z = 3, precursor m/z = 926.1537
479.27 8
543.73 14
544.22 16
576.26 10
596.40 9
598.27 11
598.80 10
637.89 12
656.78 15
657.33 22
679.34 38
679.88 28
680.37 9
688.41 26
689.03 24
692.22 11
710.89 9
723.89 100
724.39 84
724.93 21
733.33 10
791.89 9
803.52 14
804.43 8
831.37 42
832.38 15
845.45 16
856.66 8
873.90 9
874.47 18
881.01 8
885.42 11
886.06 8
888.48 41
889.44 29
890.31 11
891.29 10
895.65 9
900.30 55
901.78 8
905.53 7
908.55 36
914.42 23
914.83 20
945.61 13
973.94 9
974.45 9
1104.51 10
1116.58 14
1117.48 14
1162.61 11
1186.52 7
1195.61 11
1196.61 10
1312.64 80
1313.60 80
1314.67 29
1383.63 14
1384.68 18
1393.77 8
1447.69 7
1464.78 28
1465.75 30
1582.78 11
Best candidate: [+304.2071]-AVQTVATESTTAPVDLGPASGLAC[+57.0215]R, probability 90%
Precursor error: -0.2 ppm; Bond coverage: 10 of 24; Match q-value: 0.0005; Source protein: Threonine synthase (KY5_3672c, A0A291QA70); Residues: 2-26; Stretches of unproven order: A1-V5, S9-T11, P13-V14, D15-G17, P18-S20, G21-L22, A23-R25
Peak annotations: 576.26 y5 | 831.37 y8 +PAS | 1116.58 y11 +DLG | 1312.64 y13 +PV | 657.33 y13^2+ | 1383.63 y14 +A | 692.22 y14^2+ | 901.78 y18^2+ | 803.52 b5 | 874.47 b6 +A | 1104.51 b8 +TE | 1393.77 b11 +STT | 1464.78 b12 +A | 733.33 b12^2+ | 1186.52 b22^2+ | 856.66 b6-H2O | 1447.69 b12-NH3 | 723.89 b12-H2O^2+ | 888.48 y9 or b15^2+ | 804.43 b5 iso1 | 832.38 y8 iso1 | 1313.60 y13 iso1 | 1465.75 b12 iso1

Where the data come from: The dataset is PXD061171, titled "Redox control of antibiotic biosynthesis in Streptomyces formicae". The sample originates from Streptomyces formicae. Recorded for this sample: material: whole-cell biomass; medium: SFM agar; time: 5 days growth. Cleavage enzyme: trypsin. The fragmentation method was CID, and the measurements were made on Orbitrap Eclipse. MS2 resolution: low (0.5 m/z tolerance).